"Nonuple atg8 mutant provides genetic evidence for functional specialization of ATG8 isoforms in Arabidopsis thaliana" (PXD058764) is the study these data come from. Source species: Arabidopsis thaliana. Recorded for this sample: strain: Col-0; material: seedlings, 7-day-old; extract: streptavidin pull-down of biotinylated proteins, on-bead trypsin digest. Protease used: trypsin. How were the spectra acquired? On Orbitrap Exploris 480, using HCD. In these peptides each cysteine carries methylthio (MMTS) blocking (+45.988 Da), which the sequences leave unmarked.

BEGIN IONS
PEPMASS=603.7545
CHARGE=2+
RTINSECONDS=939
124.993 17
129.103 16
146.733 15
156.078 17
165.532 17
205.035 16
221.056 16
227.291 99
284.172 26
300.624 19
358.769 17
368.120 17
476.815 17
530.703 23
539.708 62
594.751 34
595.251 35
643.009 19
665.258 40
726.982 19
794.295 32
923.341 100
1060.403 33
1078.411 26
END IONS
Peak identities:
284.17 → y2
665.26 → b5
794.30 → b6
923.34 → b7
1060.40 → b8
530.70 → b8^2
129.10 → y1-18
594.75 → precursor-18^2
595.25 → precursor-17^2
Top candidate: YRDDDEEHK (prob. 98%)
PTMs: none | Molecular formula: C49H71N15O21 | Calculated mass: 1205.4949 Da | Precursor error: -0.4 ppm | Intensity explained: 46% | Bond coverage: 4 of 8 | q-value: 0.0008 | Source protein: 24-methylenesterol C-methyltransferase 3 (SMT3, Q94JS4) | Position in protein: 235-243 | Species: Arabidopsis thaliana | Measured neutral mass: 1205.494 Da | Order taken from the database: Y1-D5